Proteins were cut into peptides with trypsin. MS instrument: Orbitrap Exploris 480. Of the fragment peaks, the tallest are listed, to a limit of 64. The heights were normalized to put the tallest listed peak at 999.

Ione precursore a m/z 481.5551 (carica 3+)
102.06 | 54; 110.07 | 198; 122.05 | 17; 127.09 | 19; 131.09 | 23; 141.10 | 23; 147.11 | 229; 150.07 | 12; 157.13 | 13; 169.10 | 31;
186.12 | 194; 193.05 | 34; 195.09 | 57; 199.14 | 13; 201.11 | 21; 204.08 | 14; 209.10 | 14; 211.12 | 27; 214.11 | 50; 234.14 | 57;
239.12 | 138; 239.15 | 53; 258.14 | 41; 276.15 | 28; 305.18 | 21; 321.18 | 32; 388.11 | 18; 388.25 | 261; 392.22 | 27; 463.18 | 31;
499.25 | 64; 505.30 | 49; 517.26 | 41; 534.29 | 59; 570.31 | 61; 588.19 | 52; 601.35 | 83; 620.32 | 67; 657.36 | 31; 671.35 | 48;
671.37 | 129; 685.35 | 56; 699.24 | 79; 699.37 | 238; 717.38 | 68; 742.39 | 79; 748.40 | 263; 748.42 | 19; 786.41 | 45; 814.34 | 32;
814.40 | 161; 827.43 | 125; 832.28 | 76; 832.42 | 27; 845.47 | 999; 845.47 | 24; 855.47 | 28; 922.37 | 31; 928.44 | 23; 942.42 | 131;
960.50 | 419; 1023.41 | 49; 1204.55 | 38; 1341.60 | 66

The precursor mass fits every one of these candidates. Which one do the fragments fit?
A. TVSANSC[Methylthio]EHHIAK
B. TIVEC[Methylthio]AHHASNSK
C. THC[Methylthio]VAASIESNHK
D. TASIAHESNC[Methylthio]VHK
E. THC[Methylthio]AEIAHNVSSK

THC[Methylthio]AEIAHNVSSK, listed as E.

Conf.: high
Peak annotations: 102.06 imm(E); 110.07 imm(H); 147.11 y1; 211.12 a2; 234.14 y2; 239.12 b2; 321.18 y3; 388.11 b3; 517.26 y5-NH3; 534.29 y5; 588.19 b5; 671.35 y6; 742.39 y7; 855.47 y8; 1023.41 b9; 1204.55 y11; 1341.60 y12
Probable co-eluting peptide: NVEDLSASK [z=2] - 305.18 y3; 392.22 y4; 505.30 y5; 620.32 y6